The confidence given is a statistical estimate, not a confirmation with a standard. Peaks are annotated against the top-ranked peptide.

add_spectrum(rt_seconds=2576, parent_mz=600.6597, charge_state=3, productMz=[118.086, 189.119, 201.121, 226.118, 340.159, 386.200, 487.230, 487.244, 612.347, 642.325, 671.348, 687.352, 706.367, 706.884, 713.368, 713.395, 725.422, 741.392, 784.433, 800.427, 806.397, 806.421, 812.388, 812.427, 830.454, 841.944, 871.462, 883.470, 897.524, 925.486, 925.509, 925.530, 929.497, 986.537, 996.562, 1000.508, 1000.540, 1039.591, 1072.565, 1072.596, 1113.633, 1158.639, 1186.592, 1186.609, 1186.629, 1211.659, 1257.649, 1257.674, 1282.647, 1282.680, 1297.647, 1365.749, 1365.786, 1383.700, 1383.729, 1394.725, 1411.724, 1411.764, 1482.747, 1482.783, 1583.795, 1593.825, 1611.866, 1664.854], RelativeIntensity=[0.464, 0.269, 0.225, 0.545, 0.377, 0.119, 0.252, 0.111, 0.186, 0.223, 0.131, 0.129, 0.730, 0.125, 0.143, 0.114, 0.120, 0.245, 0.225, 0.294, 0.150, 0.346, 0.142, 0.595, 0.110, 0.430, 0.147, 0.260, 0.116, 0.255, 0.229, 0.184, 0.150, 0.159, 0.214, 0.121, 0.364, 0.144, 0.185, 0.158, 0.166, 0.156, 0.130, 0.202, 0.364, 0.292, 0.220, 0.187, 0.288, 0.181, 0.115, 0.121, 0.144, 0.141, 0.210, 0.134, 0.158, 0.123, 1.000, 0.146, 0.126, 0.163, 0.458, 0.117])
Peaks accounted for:
- 118.086: y1
- 189.119: y2
- 830.454: y8
- 929.497: y9
- 1000.540: y10
- 1113.633: y11
- 201.121: b2
- 687.352: b6
- 800.427: b7
- 871.462: b8
- 1411.764: b13
- 706.367: b13^2
- 1482.783: b14
- 1611.866: b15
- 806.421: b15^2
- 841.944: b16^2
- 812.427: y8-H2O
- 1394.725: b13-NH3
- 1593.825: b15-H2O
- 1664.854: b16-H2O
- 340.159: int PQN
- 487.230: int PQNF
- 671.348: int PQNFLA
Match: VTPQNFLAVLRGDAEAV [near certain]
Molecular formula: C80H130N22O25; Theoretical neutral mass: 1798.9577 Da; Precursor error: -0.3 ppm; Backbone bonds with an ion: 9 of 16; Protein: Legumain (LGMN, Q99538); Taxon: Homo sapiens; Neutral mass: 1798.957 Da; Residues whose order the peaks leave open: V1-T2, P3-F6, L10-D13

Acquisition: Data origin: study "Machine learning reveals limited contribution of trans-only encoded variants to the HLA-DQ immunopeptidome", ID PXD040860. Organism(s): Homo sapiens. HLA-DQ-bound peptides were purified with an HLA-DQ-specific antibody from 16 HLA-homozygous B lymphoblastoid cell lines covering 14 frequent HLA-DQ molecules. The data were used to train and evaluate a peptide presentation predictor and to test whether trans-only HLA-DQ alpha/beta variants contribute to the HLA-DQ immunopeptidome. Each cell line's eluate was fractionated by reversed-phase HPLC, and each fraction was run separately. Conditions of this sample: run type: fraction series; strain: IHW09013; material: HLA-homozygous B lymphoblastoid cells; medium: RPMI with 15% fetal bovine serum and sodium pyruvate; extract: HLA-DQ-bound peptides (SPVL3 antibody affinity eluate); fraction: RP-HPLC fraction 27. Enzyme field: none; sample not digested. Run on TripleTOF 5600.